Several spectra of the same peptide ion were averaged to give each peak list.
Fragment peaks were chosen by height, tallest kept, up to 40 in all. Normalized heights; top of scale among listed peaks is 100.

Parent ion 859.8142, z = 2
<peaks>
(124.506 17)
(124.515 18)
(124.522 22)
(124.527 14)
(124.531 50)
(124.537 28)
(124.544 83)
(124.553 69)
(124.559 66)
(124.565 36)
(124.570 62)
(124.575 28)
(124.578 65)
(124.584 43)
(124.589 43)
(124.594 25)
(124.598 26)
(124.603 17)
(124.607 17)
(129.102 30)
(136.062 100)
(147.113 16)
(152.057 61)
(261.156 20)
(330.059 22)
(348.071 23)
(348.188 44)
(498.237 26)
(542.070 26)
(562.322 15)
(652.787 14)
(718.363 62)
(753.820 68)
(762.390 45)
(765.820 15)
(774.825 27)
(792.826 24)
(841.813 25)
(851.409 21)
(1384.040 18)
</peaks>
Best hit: MSDDN(+0.98)S(+79.97)HSSDTISNK (possible, 45%); or MS(+79.97)DDN(+0.98)SHSSDTISNK (unlikely, 35%)
Positional isomers that this scan does not fully resolve.
Protein's organism: Escherichia coli
Annotated peaks for the leading candidate: 147.113 [y1 +K], 261.156 [y2 +N], 348.188 [y3 +S], 562.322 [y5 +TI], 851.409 [y8 +SSD], 129.102 [y1-H2O]

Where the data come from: The sample comes from Escherichia coli. Fragmented by HCD.